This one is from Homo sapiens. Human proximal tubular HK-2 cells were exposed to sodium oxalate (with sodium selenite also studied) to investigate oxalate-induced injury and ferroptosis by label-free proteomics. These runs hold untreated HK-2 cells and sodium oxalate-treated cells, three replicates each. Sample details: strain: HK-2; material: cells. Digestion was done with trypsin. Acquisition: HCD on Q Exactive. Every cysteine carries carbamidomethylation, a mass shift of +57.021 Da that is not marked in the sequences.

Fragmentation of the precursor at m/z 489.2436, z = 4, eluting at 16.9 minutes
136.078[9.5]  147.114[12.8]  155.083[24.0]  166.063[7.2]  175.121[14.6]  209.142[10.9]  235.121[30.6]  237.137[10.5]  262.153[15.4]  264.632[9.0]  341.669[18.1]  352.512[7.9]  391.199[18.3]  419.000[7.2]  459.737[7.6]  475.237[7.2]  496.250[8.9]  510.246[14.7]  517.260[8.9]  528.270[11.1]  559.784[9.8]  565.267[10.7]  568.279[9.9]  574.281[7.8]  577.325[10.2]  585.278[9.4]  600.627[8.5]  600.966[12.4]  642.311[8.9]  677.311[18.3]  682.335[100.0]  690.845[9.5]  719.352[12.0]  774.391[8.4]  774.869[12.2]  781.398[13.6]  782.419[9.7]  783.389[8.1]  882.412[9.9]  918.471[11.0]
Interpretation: GPPHQGPPMHHVPGHESR
Confidence in the match: 0.99
Monoisotopic mass: 1952.9176 Da
Precursor error: +14.1 ppm
Share of listed intensity explained: 80%
Taxon: Homo sapiens
Neutral mass: 1952.945 Da
Termini: one end was not made by the enzyme
Identified fragments:
155.083,b2+
175.121,y1+
209.142,internal HV-CO
235.121,internal PH
237.137,internal HV
262.153,y2+
264.632,y4++
341.669,y6++
352.512,y9+++
391.199,y3+
459.737,y8++
510.246,y4-H2O+
517.260,b5+
528.270,y9++
568.279,y15+++
574.281,b6+
585.278,y5+
600.627,y16+++
600.966,y16+++ 13C
642.311,y11++
682.335,y6+
690.845,y12++
719.352,y13++
774.391,y14-H2O++
774.869,y14-NH3++
781.398,y7+
783.389,y14++
882.412,b9-NH3+
918.471,y8+